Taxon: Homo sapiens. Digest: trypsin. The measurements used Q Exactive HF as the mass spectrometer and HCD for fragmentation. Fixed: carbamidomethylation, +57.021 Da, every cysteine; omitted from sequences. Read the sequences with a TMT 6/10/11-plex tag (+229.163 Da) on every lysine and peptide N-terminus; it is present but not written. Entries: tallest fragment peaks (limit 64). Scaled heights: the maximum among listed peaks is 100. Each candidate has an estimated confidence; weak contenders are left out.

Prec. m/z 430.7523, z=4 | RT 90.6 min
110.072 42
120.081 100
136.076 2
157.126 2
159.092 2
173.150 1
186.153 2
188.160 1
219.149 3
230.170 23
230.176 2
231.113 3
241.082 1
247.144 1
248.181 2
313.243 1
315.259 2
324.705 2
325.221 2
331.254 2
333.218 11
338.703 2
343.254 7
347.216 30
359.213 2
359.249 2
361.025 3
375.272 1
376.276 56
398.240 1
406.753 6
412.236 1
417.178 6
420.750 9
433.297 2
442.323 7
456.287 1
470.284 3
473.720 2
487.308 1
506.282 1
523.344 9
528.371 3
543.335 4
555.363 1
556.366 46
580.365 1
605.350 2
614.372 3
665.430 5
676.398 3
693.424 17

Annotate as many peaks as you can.
immonium H	110.07
immonium F	120.08
FV-CO internal	219.15
intact tag	230.17
FV internal	247.14
a1	315.26
b4-NH3^2	338.70
b1	343.25
b4^2	347.22
y1-NH3	359.25
y1	376.28
b5-NH3^2	412.24
b5^2	420.75
b2	442.32
b6^2	470.28
y2	523.34
a3	528.37
b3	556.37
a4	665.43
b4-NH3	676.40
b4	693.42

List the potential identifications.
LVNHFVEEFK
ID confidence: 99%
Other contenders: none found

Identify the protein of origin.
Heat shock 70 kDa protein 1A (HSPA1A, P0DMV8), residues 237 to 246.